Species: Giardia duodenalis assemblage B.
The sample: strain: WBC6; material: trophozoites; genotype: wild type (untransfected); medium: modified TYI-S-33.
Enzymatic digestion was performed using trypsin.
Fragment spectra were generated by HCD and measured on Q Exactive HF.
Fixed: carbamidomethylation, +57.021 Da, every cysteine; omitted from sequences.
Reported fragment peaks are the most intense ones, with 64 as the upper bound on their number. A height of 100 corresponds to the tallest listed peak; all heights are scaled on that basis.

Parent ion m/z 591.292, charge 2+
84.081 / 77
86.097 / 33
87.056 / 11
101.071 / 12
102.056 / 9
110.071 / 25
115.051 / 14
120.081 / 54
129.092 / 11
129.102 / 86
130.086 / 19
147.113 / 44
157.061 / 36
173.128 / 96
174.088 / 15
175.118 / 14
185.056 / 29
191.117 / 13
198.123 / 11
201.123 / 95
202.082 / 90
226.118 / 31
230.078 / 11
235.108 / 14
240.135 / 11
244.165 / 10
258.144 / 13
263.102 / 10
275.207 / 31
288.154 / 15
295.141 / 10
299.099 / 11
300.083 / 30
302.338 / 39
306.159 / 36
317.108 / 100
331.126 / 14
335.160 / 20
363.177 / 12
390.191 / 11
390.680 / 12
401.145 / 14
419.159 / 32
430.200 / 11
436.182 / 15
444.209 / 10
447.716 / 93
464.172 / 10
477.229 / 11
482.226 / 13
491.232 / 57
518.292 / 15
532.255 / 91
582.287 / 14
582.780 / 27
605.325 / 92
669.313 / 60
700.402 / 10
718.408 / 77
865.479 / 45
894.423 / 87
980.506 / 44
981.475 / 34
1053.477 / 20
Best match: SNDFLSNEKK (confidence 0.99)
Modified residues: none; Calculated mass: 1180.5724 Da; Bond coverage: 7 of 9; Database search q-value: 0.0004; From protein: Uridine phosphorylase/ UPL-1 (QR46_0968, A0A132NY51); Protein's organism: Giardia duodenalis; Measured neutral mass: 1180.569 Da; Order not fixed by the main ion series: S1-N2, N7-E8
Ions assigned: 147.113 y1+, 275.207 y2+, 518.292 y4+, 605.325 y5+, 718.408 y6+, 865.479 y7+, 980.506 y8+, 202.082 b2+, 317.108 b3+, 464.172 b4+, 129.102 y1-H2O+, 130.086 y1-NH3+, 700.402 y6-H2O+, 185.056 b2-NH3+, 299.099 b3-H2O+, 300.083 b3-NH3+, 174.088 a2+, 436.182 a4+, 582.287 prec-H2O++, 582.780 prec-NH3++, 331.126 internal SNE, 444.209 internal LSNE, 84.081 K-NH3 immonium, 86.097 L/I immonium, 87.056 N immonium, 102.056 E immonium, 120.081 F immonium